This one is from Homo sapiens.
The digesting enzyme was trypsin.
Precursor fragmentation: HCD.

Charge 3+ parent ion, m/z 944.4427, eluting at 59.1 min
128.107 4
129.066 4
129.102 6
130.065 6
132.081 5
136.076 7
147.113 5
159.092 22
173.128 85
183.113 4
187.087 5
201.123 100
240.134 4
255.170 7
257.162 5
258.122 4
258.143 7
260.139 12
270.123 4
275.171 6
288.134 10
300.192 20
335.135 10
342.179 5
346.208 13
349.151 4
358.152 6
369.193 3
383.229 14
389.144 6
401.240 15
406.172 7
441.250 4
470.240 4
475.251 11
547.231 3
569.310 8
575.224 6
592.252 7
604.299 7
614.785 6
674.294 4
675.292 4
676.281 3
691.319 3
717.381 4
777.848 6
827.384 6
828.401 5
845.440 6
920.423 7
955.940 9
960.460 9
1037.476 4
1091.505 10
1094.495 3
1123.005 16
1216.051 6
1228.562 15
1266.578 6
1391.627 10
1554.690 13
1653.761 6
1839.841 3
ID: SLVTWGNYAWVYYHMDQLEEAQK - very high
Monoisotopic mass: 2830.3061 Da
Precursor mass error: +0.1 ppm
Bond coverage: 21 of 22
Precursor neutral mass: 2830.306 Da
Order not fixed by the main ion series: S1-L2
Ions assigned:
128.107 4 unassigned
129.066 4 unassigned
129.102 6 y1-H2O
130.065 6 unassigned
132.081 5 unassigned
136.076 7 imm(Y)
147.113 5 y1
159.092 22 imm(W)
173.128 85 a2
183.113 4 b2-H2O
187.087 5 unassigned
201.123 100 b2
240.134 4 unassigned
255.170 7 unassigned
257.162 5 y2-H2O
258.122 4 internal AW
258.143 7 y2-NH3
260.139 12 internal TW-CO
270.123 4 internal TW-H2O
275.171 6 y2
288.134 10 internal TW
300.192 20 b3
335.135 10 internal GNY
342.179 5 unassigned
346.208 13 y3
349.151 4 internal NYA
358.152 6 internal WGN
369.193 3 unassigned
383.229 14 b4-H2O
389.144 6 unassigned
401.240 15 b4
406.172 7 internal GNYA
441.250 4 unassigned
470.240 4 unassigned
475.251 11 y4
547.231 3 unassigned
569.310 8 b5-H2O
575.224 6 unassigned
592.252 7 unassigned
604.299 7 y5
614.785 6 y10++
674.294 4 unassigned
675.292 4 unassigned
676.281 3 unassigned
691.319 3 unassigned
717.381 4 y6
777.848 6 y12++
827.384 6 y13++
828.401 5 unassigned
845.440 6 y7
920.423 7 y14++
955.940 9 y15++
960.460 9 y8
1037.476 4 y16++
1091.505 10 y9
1094.495 3 y17++
1123.005 16 y18++
1216.051 6 y19++
1228.562 15 y10
1266.578 6 y20++
1391.627 10 y11
1554.690 13 y12
1653.761 6 y13
1839.841 3 y14